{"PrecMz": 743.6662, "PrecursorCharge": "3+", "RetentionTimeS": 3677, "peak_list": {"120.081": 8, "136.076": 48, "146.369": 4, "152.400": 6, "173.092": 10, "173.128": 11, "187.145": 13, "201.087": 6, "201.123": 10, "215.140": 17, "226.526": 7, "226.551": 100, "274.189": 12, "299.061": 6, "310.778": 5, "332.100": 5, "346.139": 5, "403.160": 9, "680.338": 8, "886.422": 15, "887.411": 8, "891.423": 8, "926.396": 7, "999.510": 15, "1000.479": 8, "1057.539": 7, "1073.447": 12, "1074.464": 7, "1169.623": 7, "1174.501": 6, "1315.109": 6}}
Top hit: EAYGMYAC[+57.0215]NGILFNHESPR (confidence 60%)
Observed mass: 2227.977 Da
Annotated peaks:
120.08: imm(F)
136.08: imm(Y)
173.09: a2
201.09: b2
332.10: int. C[+57.0215]NG
346.14: b3-18
403.16: b4-18
886.42: y7
999.51: y8
1169.62: y10

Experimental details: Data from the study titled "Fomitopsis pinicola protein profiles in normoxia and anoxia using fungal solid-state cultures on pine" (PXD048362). Material from Fomitopsis pinicola was analysed. The protein sample was treated with trypsin for digestion. Spectra were acquired on Orbitrap Exploris 480.